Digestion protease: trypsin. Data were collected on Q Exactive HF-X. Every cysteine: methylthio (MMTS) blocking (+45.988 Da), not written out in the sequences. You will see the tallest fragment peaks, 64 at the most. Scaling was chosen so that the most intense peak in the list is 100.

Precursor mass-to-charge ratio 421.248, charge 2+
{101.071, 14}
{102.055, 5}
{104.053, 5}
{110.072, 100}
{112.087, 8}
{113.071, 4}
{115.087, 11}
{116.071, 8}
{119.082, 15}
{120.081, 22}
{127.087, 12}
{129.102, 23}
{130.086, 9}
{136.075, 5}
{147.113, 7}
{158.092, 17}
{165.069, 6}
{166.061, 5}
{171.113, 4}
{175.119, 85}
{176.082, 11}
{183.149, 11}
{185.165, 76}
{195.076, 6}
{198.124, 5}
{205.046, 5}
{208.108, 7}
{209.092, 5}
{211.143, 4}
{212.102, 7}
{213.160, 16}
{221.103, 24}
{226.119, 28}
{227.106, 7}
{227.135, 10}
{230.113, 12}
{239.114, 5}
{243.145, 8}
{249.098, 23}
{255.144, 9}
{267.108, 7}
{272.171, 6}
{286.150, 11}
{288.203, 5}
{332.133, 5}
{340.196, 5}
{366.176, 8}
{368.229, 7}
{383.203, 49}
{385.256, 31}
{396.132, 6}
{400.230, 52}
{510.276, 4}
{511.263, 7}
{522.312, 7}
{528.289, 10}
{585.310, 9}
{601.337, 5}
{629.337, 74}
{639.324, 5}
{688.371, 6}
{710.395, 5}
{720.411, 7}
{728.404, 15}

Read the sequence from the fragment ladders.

A precursor at m/z 421.248 with charge 2+ means a neutral mass of 840.481 Da.

y ladder as read from the C-terminus, with water plus a proton (19.018) as the base:
y1 175.119: +156.101 = R
y3 400.230: +225.111 = a gap, perhaps P + Q
y4 528.289: +128.059 = Q
y5 629.337: +101.048 = T
y6 728.404: +99.067 = V
MH+ minus the last y ion: 113.08 = L/I

What the steps support is LVTQ{225.111}R; they leave the rest open. I and L are not distinguished.

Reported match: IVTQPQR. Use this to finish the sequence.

225.111 Da is PQ, whose residues add up to 225.111.
Total: 840.482 Da calculated, 840.481 Da from the precursor.

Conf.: very strong
Peaks accounted for:
  101.071 immonium Q
  112.087 immonium R-NH3
  158.092 y1-NH3
  175.119 y1
  185.165 a2
  198.124 int(QP-CO)
  212.102 int(TQ-H2O)
  213.160 b2
  226.119 int(QP)
  230.113 int(TQ)
  286.150 y2-NH3
  383.203 y3-NH3
  400.230 y3
  510.276 y4-H2O
  511.263 y4-NH3
  528.289 y4
  629.337 y5
  710.395 y6-H2O
  728.404 y6